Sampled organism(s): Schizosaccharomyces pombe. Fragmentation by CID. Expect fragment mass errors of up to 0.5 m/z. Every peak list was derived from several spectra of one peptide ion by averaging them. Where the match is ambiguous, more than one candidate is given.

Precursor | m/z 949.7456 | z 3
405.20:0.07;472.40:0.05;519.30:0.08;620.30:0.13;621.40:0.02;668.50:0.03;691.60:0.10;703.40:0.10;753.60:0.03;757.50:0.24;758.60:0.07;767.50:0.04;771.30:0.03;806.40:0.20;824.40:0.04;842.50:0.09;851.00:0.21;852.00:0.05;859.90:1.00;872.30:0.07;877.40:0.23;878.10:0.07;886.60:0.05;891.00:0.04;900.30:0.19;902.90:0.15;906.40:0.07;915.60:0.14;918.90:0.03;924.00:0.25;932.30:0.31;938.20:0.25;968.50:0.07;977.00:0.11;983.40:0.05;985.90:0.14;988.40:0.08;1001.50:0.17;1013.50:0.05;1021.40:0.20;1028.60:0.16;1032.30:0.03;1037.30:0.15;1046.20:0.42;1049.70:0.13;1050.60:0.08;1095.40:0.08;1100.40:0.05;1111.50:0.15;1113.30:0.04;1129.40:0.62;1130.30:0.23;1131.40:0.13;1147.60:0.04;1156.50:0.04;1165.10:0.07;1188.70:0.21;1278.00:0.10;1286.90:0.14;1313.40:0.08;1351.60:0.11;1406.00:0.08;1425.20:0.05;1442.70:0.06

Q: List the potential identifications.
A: M[Oxidation]QPVDAVDEQPSENNQTAADATNEEK, 0.99

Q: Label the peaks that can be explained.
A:
mz,ion
405.20,y3
472.40,b4
519.30,y4
620.30,y5
621.40,y5 M+1
703.40,y13^2
757.50,b7
758.60,b7 M+1
806.40,y7
851.00,y16-H2O^2
859.90,y16^2
872.30,b8
877.40,y8
891.00,b16-H2O^2
900.30,b16^2
924.00,y17^2
977.00,b18-H2O^2
983.40,b9-H2O
985.90,b18^2
988.40,y18^2
1001.50,b9
1021.40,b19^2
1046.20,y19^2
1095.40,y20^2
1111.50,b10-H2O
1129.40,b10
1130.30,b10 M+1
1165.10,b22^2
1188.70,y22^2
1286.90,y24^2 or b24^2
1442.70,b13

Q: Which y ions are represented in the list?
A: y3, y4, y5, y7, y8, y13, y16, y17, y18, y19, y20 and y22.

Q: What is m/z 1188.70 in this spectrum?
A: At m/z 1188.70: y22^2, corresponding to the last 22 residues (DAVDEQPSENNQTAADATNEEK), charge 2+.